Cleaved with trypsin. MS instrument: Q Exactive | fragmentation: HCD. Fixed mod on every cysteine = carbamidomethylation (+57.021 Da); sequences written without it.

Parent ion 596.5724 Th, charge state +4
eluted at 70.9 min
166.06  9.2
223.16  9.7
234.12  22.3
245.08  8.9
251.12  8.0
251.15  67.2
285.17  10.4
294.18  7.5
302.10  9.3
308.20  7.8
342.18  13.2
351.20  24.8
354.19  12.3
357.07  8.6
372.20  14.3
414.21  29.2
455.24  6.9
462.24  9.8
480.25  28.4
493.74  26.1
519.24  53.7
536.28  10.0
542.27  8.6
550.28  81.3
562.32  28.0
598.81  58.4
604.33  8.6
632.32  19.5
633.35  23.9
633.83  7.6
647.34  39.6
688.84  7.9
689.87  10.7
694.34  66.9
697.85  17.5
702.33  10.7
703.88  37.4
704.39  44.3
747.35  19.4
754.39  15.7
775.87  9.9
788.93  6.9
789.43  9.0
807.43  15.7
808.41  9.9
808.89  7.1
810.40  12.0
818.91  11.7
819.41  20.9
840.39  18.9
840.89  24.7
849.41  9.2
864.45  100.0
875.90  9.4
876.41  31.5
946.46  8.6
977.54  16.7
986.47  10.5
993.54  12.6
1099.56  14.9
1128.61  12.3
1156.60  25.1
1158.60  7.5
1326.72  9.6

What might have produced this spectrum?
LHYVDSDRIPPIIGLVDEGFK - 0.99

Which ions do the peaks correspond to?
223.16 a2
245.08 int DE
251.15 b2
294.18 y2
302.10 int DEG
308.20 int IPP
351.20 y3
414.21 b3
462.24 y4-H2O
480.25 y4
493.74 b8^2
550.28 b9^2
598.81 b10^2
647.34 b11^2
694.34 y6
703.88 b12^2
788.93 b14^2
789.43 b14^2 13C
807.43 y7
864.45 y8
977.54 y9
986.47 b8
1099.56 b9

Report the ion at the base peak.
mz=864.45; ion=y8; description=the last 8 residues (GLVDEGFK), charge 1+

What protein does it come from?
Alkaline-phosphatase-like family protein (At4g29680, Q9SU83, Arabidopsis thaliana), residues 397 to 417 (shared; other genes: 2).